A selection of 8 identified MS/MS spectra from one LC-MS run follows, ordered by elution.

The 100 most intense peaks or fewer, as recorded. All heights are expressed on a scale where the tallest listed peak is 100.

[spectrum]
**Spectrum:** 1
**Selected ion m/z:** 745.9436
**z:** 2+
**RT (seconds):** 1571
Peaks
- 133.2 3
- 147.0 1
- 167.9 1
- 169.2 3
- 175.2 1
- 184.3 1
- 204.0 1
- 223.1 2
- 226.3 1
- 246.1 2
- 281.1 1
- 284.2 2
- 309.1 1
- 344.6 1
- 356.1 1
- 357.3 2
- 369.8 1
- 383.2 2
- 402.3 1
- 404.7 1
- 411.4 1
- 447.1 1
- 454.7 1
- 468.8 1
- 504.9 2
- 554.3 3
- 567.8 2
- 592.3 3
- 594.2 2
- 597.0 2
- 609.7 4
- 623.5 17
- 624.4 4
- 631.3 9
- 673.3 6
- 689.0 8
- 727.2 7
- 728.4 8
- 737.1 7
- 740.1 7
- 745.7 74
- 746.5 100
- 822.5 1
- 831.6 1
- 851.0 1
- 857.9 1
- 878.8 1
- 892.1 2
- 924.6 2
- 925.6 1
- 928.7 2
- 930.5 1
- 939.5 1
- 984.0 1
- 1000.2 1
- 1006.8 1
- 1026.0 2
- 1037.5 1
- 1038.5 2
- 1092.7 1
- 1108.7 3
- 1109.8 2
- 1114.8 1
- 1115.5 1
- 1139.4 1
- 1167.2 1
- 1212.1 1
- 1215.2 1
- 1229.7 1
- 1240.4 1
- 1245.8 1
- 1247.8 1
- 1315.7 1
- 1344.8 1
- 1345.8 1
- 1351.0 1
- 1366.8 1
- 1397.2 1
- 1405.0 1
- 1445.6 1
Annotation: 147.0 y1; 246.1 y2; 383.2 y3; 592.3 b5-H2O; 623.5 b11++; 631.3 y11-H2O++ or y11-NH3++; 673.3 b12++; 737.1 parent-H2O++; 924.6 b8; 925.6 b8 13C; 1108.7 b10; 1109.8 b10 13C; 1245.8 b11; 1344.8 b12
Candidates, best first:
- VIQRLQGEIAHVK: 95%
Mods: none | Chemical formula: C66H115N21O18 | Calculated monoisotopic mass: 1489.8729 Da | Organism: Homo sapiens

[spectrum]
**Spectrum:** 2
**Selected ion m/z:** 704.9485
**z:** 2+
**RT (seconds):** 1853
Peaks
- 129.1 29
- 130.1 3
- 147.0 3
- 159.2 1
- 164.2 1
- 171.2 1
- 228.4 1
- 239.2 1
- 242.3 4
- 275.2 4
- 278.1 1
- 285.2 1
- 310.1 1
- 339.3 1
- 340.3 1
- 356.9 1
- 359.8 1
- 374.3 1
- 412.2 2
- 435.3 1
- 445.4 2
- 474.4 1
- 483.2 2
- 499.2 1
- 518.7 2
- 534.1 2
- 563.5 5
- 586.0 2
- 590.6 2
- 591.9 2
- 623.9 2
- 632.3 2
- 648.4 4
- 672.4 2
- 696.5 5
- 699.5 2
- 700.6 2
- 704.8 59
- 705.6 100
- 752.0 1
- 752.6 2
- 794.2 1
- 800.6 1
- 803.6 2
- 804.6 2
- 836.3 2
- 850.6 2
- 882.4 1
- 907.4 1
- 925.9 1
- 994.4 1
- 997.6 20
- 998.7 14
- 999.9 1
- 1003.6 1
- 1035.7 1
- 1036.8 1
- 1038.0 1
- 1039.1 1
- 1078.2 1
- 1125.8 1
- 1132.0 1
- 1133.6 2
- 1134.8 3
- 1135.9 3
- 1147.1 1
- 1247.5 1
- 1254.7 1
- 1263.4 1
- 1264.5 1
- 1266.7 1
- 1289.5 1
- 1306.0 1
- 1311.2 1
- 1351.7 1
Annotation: 129.1 y1-H2O; 147.0 y1; 171.2 b2; 275.2 y2; 374.3 y3; 412.2 b4; 445.4 y4; 563.5 y10++; 648.4 y12++; 850.6 b8; 997.6 y9; 998.7 y9 13C; 1035.7 b10; 1125.8 y10; 1134.8 b11; 1135.9 b11 13C
Candidates, best first:
- LGLKPLEVNAVKK: 99%
Mods: none | Chemical formula: C65H117N17O17 | Calculated monoisotopic mass: 1407.8813 Da | Organism: Mus musculus

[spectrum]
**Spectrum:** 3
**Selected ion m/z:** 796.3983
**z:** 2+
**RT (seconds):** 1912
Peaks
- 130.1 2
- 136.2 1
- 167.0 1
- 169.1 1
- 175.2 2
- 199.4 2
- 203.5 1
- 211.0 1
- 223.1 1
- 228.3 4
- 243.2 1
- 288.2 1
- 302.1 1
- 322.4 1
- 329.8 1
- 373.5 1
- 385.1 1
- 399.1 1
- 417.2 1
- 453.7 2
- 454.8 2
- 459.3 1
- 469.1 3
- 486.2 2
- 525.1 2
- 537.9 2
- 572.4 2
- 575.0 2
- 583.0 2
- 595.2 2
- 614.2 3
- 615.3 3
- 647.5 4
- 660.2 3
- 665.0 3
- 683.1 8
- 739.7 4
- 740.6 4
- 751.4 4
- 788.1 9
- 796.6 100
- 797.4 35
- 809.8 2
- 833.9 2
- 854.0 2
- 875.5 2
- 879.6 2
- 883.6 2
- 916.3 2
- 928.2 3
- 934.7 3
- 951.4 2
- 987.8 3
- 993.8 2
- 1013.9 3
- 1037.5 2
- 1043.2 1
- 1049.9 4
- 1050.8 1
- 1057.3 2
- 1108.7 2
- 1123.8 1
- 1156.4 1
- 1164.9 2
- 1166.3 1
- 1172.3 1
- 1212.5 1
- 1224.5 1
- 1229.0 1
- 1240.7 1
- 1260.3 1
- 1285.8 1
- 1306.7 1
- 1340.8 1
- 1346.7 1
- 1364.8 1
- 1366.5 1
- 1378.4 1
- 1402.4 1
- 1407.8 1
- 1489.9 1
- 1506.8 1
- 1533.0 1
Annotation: 136.2 imm(Y); 175.2 y1; 228.3 b2; 322.4 y2; 583.0 y9++; 614.2 y4; 647.5 y10++; 683.1 y11++; 751.4 y5; 879.6 y6; 1049.9 y8; 1050.8 y8 13C; 1164.9 y9; 1346.7 y11-H2O; 1364.8 y11
Candidates, best first:
- INAEDGLKHEYFR: 99%
Mods: none | Chemical formula: C71H106N20O22 | Calculated monoisotopic mass: 1590.7791 Da | Organism: Mus musculus

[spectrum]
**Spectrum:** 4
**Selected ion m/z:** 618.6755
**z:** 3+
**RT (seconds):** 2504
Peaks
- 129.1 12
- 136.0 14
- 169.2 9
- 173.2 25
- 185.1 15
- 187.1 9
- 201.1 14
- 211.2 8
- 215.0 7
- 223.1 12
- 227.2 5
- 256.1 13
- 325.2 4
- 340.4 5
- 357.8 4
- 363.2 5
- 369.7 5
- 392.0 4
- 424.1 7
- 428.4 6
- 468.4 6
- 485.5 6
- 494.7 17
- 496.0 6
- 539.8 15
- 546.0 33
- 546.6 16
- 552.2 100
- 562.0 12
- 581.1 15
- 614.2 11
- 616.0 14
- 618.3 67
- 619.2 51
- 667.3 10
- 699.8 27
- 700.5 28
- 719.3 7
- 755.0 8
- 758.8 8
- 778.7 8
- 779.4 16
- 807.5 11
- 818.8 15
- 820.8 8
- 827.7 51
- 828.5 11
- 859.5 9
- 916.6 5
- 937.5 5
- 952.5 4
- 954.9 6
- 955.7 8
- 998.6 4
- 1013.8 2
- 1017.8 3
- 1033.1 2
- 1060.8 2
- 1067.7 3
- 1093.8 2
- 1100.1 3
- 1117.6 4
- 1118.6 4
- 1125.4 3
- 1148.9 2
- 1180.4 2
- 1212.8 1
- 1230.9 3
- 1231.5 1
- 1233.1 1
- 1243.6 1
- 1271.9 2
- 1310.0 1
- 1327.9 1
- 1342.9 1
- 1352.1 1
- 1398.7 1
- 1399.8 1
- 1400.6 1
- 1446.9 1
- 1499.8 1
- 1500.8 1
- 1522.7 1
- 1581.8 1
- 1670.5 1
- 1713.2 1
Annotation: 129.1 y1-H2O; 136.0 imm(Y); 173.2 a2; 201.1 b2; 494.7 b10++ or y14-H2O+++; 546.0 y16-H2O+++; 552.2 y16+++; 581.1 y17+++; 616.0 y11++; 667.3 y6; 699.8 y13++; 719.3 b8-H2O; 779.4 y15++; 818.8 y16-H2O++ or y16-NH3++; 827.7 y16++; 937.5 y9-NH3; 1117.6 y10; 1230.9 y11; 1398.7 y13; 1399.8 y13 13C; 1499.8 y14; 1500.8 y14 13C
Candidates, best first:
- LSPGTPALYSEAAAHLKK: 90%
Mods: none | Chemical formula: C84H136N22O25 | Calculated monoisotopic mass: 1853.0047 Da | Organism: Mus musculus

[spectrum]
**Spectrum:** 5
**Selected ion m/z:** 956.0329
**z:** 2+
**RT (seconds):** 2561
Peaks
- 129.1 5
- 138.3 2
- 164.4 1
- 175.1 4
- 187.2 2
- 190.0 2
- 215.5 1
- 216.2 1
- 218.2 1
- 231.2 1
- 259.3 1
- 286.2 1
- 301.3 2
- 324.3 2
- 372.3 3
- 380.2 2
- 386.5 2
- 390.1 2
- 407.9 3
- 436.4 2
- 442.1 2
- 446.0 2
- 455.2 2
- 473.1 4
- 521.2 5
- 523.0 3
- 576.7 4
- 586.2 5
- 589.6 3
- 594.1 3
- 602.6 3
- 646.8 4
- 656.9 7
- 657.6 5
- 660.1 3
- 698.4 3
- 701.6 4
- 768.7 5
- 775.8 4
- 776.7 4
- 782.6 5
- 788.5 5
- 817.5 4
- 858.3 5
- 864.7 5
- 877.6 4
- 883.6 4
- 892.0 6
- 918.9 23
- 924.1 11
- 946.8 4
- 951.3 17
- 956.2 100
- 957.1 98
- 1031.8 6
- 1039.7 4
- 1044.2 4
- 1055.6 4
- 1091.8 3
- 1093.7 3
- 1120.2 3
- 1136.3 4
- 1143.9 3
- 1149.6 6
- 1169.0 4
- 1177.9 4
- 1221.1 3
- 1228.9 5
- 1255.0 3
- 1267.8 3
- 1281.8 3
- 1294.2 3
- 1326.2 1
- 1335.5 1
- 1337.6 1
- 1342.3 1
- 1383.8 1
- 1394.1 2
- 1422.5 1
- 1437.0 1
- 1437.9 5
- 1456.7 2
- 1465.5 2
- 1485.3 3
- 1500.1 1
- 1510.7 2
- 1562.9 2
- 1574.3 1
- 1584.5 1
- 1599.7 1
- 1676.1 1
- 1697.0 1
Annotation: 455.2 b4-H2O; 473.1 b4; 586.2 b5; 946.8 parent-H2O++; 1697.0 y15
Candidates, best first:
- DVEEIATVVVAKPRQEK: 90%
Mods: none | Chemical formula: C83H143N23O28 | Calculated monoisotopic mass: 1910.0473 Da | Organism: Mus musculus

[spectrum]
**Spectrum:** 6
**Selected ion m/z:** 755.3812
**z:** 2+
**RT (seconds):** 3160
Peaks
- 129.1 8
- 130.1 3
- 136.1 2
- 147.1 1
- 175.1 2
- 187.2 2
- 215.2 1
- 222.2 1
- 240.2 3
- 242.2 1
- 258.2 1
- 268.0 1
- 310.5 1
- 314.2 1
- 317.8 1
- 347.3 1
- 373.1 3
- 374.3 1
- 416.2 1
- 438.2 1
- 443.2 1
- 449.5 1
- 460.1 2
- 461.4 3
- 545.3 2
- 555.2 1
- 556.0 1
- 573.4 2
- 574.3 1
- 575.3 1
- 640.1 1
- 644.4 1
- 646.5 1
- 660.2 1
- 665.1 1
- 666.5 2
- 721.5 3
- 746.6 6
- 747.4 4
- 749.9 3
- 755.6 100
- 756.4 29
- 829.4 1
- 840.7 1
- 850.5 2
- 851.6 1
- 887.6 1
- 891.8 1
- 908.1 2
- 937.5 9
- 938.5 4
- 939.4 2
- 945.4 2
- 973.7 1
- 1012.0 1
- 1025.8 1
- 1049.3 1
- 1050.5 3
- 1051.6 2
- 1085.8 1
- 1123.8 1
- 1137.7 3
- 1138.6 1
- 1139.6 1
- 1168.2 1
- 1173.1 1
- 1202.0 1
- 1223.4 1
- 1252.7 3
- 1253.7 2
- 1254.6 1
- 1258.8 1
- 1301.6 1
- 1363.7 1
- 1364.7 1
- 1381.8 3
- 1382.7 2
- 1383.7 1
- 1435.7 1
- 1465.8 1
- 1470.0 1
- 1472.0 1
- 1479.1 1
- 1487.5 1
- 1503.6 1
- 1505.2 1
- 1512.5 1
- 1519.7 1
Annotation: 175.1 y1; 240.2 b2-H2O; 258.2 b2; 373.1 b3; 443.2 b4-NH3; 460.1 b4; 461.4 y4; 545.3 a5; 555.2 b5-H2O; 573.4 b5; 660.2 b6; 721.5 y6; 746.6 parent-H2O++; 850.5 y7; 851.6 y7 13C; 937.5 y8; 938.5 y8 13C; 1050.5 y9; 1051.6 y9 13C; 1137.7 y10; 1138.6 y10 13C; 1252.7 y11; 1253.7 y11 13C; 1363.7 y12-H2O; 1364.7 y12-NH3; 1381.8 y12; 1382.7 y12 13C
Candidates, best first:
- KEDSISEFLSQAR: 99%
Mods: none | Chemical formula: C64H104N18O24 | Calculated monoisotopic mass: 1508.7471 Da | Organism: Mus musculus

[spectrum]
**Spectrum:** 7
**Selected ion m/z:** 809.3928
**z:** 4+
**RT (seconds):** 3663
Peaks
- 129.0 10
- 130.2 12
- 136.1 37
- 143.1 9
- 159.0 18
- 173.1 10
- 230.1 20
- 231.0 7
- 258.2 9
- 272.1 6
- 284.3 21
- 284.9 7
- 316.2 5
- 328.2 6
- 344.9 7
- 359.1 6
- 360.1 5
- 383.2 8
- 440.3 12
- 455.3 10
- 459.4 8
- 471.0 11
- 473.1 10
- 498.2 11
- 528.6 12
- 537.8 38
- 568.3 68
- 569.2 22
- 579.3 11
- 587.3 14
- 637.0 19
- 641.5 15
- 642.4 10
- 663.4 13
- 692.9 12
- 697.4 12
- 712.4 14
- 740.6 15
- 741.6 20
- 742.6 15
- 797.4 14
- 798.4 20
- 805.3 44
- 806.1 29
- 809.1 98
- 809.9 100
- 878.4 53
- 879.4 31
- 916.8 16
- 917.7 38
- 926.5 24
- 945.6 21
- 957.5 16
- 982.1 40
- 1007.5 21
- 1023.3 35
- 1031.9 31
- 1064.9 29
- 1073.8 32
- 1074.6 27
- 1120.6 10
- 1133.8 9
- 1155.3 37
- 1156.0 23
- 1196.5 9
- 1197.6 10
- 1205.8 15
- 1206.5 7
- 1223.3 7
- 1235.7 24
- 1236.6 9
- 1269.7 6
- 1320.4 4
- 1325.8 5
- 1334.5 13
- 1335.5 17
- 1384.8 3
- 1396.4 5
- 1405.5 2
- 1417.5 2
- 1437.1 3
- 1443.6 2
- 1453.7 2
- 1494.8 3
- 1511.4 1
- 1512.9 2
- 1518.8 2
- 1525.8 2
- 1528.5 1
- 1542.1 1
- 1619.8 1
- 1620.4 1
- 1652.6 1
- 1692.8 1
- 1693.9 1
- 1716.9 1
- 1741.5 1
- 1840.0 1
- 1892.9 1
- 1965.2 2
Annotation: 130.2 y1-NH3; 136.1 imm(Y); 159.0 imm(W); 258.2 y2-NH3; 284.9 y5++; 537.8 b9++; 568.3 y5; 569.2 y5 13C; 587.3 b10++ or y15-H2O+++; 637.0 b11++; 697.4 y6; 805.3 parent-H2O++++; 917.7 y16++; 926.5 y8; 945.6 b8; 957.5 b17++; 982.1 y17++; 1023.3 b18++; 1031.9 y18++; 1073.8 b19++; 1155.3 b20++; 1205.8 b21++; 1269.7 b22++; 1334.5 b23++; 1384.8 b12-NH3
Candidates, best first:
- QGSRQDSWEVVEGLRGEMTYTQEPPVQK: 90%
Mods: none | Chemical formula: C138H216N40O48S | Calculated monoisotopic mass: 3233.5411 Da

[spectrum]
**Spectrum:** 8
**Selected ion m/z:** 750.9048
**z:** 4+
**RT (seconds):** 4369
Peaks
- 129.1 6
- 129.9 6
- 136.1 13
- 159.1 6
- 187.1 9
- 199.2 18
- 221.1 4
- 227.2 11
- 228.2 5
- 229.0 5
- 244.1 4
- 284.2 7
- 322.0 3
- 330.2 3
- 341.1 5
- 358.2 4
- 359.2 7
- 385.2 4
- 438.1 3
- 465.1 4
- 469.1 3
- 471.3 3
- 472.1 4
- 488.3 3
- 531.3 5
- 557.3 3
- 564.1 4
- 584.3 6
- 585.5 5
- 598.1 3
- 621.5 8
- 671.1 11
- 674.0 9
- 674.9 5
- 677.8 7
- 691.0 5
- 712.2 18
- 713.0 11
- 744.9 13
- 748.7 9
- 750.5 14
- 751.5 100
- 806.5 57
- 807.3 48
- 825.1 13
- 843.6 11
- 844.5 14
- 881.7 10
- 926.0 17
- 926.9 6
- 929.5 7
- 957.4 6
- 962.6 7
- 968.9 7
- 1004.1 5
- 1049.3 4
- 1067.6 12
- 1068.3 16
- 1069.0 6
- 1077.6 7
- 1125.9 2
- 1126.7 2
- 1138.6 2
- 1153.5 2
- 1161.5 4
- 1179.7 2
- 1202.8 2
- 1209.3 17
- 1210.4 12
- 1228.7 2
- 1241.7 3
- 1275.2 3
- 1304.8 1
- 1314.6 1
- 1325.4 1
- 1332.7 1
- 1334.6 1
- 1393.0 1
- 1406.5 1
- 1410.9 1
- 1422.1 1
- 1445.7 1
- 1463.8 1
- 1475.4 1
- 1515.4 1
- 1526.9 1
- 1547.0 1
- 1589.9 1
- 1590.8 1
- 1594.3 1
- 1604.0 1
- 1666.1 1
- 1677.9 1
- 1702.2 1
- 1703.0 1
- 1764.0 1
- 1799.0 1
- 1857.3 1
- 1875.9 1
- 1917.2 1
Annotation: 136.1 imm(Y); 199.2 a2; 227.2 b2; 284.2 b3; 341.1 b4; 359.2 y6++; 438.1 b5-NH3; 531.3 y15+++; 584.3 b6; 621.5 y12++; 671.1 y13++; 712.2 y20+++; 806.5 y23+++; 929.5 b18++; 962.6 y18++; 1067.6 y20++; 1077.6 b11; 1126.7 y11-H2O; 1209.3 y23++; 1241.7 y12
Candidates, best first:
- ILGGNEPGEPIYIGHIVPLGAADTDGRLR: 90%
Mods: none | Chemical formula: C133H214N38O41 | Calculated monoisotopic mass: 2999.5829 Da | Organism: Mus musculus

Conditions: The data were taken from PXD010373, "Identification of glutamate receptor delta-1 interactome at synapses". The sample was taken from Mus musculus. Recorded for this sample: strain: Swiss; material: brain synaptic membrane fraction; time: postnatal day 15; extract: immunoprecipitation, on-bead tryptic digest. The sample was digested using trypsin. Tandem mass spectra were obtained on Orbitrap Fusion Lumos by means of HCD fragmentation. Low-resolution MS/MS; allow 0.5 m/z on fragment masses.